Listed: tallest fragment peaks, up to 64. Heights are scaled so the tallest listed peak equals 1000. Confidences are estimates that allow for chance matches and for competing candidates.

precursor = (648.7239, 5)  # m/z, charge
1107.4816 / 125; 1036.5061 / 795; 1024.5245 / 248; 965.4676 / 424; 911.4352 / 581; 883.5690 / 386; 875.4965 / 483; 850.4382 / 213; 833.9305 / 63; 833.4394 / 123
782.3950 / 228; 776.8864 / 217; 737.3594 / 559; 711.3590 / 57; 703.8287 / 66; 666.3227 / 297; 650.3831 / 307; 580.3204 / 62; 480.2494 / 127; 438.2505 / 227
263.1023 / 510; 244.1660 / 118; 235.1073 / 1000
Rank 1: SGEDEYKALNLADPALTDAQLIEAMAQHPK
Estimated confidence: 0.90
Other possibilities: none
Modifications: none; Calculated mass: 3238.5816 Da; Error: +0.5 ppm; Intensity explained: 25%; Bond coverage: 10 of 29; Organism: Pseudomonas putida; Residues whose order the peaks leave open: S1-N10, L11-D13, P14-A15, T17-L21, A26-H28, P29-K30
Peak identities:
244.1660: y2
580.3204: y5
703.8287: b13++
711.3590: y6
776.8864: y14++
782.3950: y7
833.4394: y15++
911.4352: y8
1024.5245: y9
1107.4816: b10

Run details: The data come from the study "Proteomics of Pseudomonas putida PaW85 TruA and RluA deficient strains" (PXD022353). Sample source (organism): Pseudomonas putida KT2440. The sample: strain: PaW85 (KT2440 isogenic); material: whole cells; genotype: truA deletion; medium: M9 glucose + casamino acids; time: mid-log phase. The proteins were cleaved with trypsin. Which instrument? LTQ Orbitrap XL.